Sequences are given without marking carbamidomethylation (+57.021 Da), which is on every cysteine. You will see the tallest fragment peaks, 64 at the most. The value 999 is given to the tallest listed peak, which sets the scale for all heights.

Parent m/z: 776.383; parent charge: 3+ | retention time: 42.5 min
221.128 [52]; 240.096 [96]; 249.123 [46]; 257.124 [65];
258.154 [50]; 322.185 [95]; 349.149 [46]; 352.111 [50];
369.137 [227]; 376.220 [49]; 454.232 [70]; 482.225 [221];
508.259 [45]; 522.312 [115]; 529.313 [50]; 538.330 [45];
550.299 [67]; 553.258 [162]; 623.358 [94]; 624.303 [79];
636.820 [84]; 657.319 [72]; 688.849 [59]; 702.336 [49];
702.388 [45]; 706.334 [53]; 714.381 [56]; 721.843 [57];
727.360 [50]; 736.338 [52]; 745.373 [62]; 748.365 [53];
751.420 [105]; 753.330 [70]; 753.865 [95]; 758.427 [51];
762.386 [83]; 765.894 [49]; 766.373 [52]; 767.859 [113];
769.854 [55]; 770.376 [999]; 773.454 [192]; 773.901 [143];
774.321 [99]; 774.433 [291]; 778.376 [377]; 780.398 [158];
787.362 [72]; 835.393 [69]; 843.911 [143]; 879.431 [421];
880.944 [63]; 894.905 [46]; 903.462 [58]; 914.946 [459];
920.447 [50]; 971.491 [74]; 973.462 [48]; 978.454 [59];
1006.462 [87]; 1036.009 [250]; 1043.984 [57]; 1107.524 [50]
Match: QQELAAYFTHCNLQTPHLR
ID confidence: firm
Formula: C102H155N31O30S
Calculated mass: 2326.1277 Da
Intensity explained: 55%
Peak identities:
| m/z | ion |
|---|---|
| 221.128 | internal-FT-CO |
| 240.096 | b2-NH3 |
| 249.123 | internal-FT |
| 257.124 | b2 |
| 369.137 | b3-NH3 |
| 482.225 | b4-NH3 |
| 522.312 | y4 |
| 553.258 | b5-NH3 |
| 623.358 | y5 |
| 624.303 | b6-NH3 |
| 688.849 | y11++ |
| 751.420 | y6 |
| 753.865 | y12-NH3++ |
| 762.386 | y12++ |
| 770.376 | prec-H2O+++ |
| 787.362 | b7-NH3 |
| 835.393 | y13-NH3++ |
| 843.911 | y13++ |
| 879.431 | y14++ |
| 894.905 | b15-NH3++ |
| 914.946 | y15++ |
| 971.491 | y16++ |
| 1036.009 | y17++ |

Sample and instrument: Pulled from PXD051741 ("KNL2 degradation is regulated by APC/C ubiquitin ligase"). The sample is from Arabidopsis thaliana. Proteins were cut into peptides with trypsin. These spectra were measured on maXis.